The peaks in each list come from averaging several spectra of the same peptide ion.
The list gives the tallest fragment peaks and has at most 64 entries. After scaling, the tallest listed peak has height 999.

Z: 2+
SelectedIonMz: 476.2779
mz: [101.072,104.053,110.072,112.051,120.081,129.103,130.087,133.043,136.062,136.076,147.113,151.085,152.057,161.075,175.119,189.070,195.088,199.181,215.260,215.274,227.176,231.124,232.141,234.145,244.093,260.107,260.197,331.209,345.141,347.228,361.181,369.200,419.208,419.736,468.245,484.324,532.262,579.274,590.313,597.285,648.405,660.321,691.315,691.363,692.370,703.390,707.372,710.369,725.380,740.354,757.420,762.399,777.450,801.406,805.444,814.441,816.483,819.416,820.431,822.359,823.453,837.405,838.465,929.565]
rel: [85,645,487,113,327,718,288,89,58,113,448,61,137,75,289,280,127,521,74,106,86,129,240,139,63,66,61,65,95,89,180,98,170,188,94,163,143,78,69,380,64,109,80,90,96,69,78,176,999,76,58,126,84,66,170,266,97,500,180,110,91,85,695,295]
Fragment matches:
147.113 y1
468.245 y4
597.285 y5
725.380 y6
838.465 y7
419.736 y7++
227.176 b2
805.444 b7
129.103 y1-H2O
130.087 y1-NH3
579.274 y5-H2O
707.372 y6-H2O
234.145 b4-NH3++
199.181 a2
777.450 a7
Leading candidate: ILKEGIEK and a sodium ion in place of a proton (+21.982 Da), position not fixed by the fragments, high, 98%
Source protein: Enolase (eno, P0A6P9)
Protein positions: 326-333

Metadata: The analysed material came from Escherichia coli. The spectra were recorded with HCD fragmentation.